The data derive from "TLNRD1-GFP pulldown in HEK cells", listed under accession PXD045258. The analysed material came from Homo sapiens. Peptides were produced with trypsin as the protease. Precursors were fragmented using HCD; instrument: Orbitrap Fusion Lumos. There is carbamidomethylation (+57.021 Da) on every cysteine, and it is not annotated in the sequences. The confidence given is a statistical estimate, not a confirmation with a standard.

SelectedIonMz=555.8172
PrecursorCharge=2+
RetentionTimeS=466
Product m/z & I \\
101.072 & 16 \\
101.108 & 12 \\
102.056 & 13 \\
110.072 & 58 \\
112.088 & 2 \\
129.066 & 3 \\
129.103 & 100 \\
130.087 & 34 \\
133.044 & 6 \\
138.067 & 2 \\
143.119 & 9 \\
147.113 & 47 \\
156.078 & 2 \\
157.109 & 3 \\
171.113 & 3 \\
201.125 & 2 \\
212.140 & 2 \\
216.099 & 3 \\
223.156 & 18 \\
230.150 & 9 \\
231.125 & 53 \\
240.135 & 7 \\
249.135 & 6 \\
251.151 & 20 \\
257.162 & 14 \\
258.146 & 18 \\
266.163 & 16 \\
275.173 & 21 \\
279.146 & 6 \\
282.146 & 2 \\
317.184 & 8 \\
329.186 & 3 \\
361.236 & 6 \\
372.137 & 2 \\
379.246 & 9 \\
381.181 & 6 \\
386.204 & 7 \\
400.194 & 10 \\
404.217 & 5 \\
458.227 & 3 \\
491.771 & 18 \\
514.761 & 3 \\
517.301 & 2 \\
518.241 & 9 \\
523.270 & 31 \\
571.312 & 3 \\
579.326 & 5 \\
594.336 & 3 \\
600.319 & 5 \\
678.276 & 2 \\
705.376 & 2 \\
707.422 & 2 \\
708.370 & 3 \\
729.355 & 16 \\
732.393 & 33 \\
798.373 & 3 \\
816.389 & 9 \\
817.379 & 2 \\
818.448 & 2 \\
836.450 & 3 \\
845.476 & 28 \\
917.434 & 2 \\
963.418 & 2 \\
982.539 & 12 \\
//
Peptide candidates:
1. KHISQLEQK [99%]
Modified residues: none
Molecular formula: C48H83N15O15
Calculated monoisotopic mass: 1109.6193 Da
Error: +0.5 ppm
Cleavages seen: 7 of 8
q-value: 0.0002
Order taken from the database: S4-Q5
Fragment ions:
* 147.113 = y1
* 275.173 = y2
* 404.217 = y3
* 517.301 = y4
* 732.393 = y6
* 845.476 = y7
* 982.539 = y8
* 491.771 = y8^2
* 266.163 = b2
* 379.246 = b3
* 594.336 = b5
* 707.422 = b6
* 129.103 = y1-18
* 130.087 = y1-17
* 257.162 = y2-18
* 258.146 = y2-17
* 386.204 = y3-18
* 249.135 = b2-17
* 361.236 = b3-18
* 818.448 = b7-18
* 101.108 = a1
* 201.125 = internal IS
* 216.099 = internal SQ
* 223.156 = internal HI-28
* 251.151 = internal HI
* 329.186 = internal ISQ
* 458.227 = internal SQLE
* 101.072 = imm(Q)
* 102.056 = imm(E)
* 110.072 = imm(H)